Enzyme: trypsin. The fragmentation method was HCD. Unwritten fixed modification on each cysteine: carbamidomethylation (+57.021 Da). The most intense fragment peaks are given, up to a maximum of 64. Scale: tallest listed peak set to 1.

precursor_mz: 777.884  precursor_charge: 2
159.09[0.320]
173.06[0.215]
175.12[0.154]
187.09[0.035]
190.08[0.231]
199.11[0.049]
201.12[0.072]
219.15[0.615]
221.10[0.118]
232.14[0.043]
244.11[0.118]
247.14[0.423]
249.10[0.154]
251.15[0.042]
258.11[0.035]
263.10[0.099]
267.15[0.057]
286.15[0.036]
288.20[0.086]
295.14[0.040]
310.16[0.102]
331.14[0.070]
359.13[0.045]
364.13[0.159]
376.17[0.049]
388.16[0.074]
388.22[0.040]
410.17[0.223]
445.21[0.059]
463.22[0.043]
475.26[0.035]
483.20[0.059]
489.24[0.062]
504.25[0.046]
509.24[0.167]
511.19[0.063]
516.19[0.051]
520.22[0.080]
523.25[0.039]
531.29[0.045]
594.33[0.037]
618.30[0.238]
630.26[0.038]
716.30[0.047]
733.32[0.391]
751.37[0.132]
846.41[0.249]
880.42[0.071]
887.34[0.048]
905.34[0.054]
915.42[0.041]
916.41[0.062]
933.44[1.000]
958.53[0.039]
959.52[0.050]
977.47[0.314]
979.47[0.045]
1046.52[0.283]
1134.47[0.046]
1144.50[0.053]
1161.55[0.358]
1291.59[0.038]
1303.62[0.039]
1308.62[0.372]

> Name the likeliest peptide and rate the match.
VFFDISIDNSNAGR
Estimated confidence: very high, 99%
Alternative assignments: none

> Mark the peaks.
- y1, 175.12
- internal-IS, 201.12
- a2, 219.15
- y2, 232.14
- b2, 247.14
- internal-FD, 263.10
- internal-FF-CO, 267.15
- y3-NH3, 286.15
- internal-FF, 295.14
- internal-FFD, 410.17
- internal-FDIS, 463.22
- y5, 504.25
- b4, 509.24
- y6, 618.30
- y7-NH3, 716.30
- y7, 733.32
- y8, 846.41
- y9-NH3, 916.41
- y9, 933.44
- y10, 1046.52
- y11, 1161.55
- y12-NH3, 1291.59
- y12, 1308.62

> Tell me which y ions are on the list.
y1, y2, y5, y6, y7, y8, y9, y10, y11 and y12.

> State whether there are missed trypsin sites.
No missed cleavages.